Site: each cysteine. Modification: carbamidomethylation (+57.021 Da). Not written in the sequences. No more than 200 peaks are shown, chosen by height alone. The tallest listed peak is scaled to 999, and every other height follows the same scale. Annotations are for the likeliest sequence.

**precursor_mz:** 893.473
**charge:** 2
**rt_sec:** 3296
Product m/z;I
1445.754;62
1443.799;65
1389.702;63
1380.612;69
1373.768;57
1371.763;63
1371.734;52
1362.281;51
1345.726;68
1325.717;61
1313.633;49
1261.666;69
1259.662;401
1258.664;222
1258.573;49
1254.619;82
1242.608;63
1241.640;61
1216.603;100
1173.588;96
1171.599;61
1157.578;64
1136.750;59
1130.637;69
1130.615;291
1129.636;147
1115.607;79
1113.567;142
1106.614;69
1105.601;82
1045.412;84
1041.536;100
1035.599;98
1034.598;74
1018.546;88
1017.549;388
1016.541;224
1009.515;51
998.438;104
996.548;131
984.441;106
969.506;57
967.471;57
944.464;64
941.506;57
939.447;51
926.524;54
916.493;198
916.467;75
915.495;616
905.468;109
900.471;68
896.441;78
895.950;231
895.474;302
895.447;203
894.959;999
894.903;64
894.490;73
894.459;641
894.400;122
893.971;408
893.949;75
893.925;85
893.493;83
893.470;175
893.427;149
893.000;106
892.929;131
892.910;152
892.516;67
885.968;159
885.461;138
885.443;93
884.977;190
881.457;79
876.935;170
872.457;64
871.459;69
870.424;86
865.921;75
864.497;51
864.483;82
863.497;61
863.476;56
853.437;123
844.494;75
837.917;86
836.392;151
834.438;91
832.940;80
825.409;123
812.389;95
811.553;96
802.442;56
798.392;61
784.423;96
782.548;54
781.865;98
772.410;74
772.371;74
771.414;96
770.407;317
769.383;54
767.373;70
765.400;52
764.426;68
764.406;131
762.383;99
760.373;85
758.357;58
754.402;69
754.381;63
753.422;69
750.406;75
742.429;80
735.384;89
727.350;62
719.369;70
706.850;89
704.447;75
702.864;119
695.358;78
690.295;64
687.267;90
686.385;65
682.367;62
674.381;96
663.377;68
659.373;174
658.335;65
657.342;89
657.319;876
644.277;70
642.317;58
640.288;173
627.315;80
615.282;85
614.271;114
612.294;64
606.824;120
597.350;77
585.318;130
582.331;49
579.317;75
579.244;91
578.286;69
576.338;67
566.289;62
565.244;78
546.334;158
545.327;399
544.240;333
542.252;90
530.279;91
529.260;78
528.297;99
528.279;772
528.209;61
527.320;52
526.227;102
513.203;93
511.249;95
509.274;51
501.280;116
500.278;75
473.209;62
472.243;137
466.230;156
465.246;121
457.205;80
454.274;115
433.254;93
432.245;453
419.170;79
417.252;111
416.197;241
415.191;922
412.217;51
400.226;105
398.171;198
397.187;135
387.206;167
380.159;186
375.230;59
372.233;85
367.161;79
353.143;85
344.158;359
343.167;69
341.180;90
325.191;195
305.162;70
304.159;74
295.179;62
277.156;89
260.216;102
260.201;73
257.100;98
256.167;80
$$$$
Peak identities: 415.191 is b5 | 657.319 is b7 | 528.279 is b6 | 915.495 is y8 | 432.245 is y4 | 545.327 is y5 | 344.158 is b4 | 770.407 is b8 | 416.197 is b5 iso1 | 1016.541 is y9 | 1258.664 is y11 | 398.171 is b5-NH3 | 916.493 is y8 iso1 | 884.977 is prec-NH3 2+ | 893.470 is prec 2+ | 640.288 is b7-NH3 | 546.334 is y5 iso1 | 1129.636 is y10 | 1113.567 is b11 | 397.187 is b5-H2O | 853.437 is b9-H2O | 528.297 is y5-NH3 | 771.414 is b8 iso1 | 784.423 is y7-NH3 | 511.249 is b6-NH3 | 256.167 is AAI internal | 772.410 is b8 iso2 | 260.201 is y2 | 871.459 is b9 | 1130.637 is y10 iso1 | 686.385 is y12 2+ | 872.457 is b9 iso1 | 1371.763 is y12 | 1241.640 is b12 | 375.230 is y3 | 967.471 is b10-H2O | 527.320 is y5-H2O
Suggested sequence: SGQAAIELTNQQLGDLK (99%)
PTMs: none; Bonds covered: 11 of 16; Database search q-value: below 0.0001; Observed mass: 1784.931 Da; Order not shown by the fragments: S1-A4, N10-Q11, L16-K17

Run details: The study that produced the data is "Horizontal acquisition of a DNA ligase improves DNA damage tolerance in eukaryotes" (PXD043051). Organism: Adineta vaga. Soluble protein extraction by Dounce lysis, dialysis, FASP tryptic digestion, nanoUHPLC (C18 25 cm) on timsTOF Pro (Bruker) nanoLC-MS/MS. Recorded for this sample: material: whole animal soluble protein extract. Proteins were cut into peptides with trypsin. Tandem mass spectra were obtained on timsTOF Pro.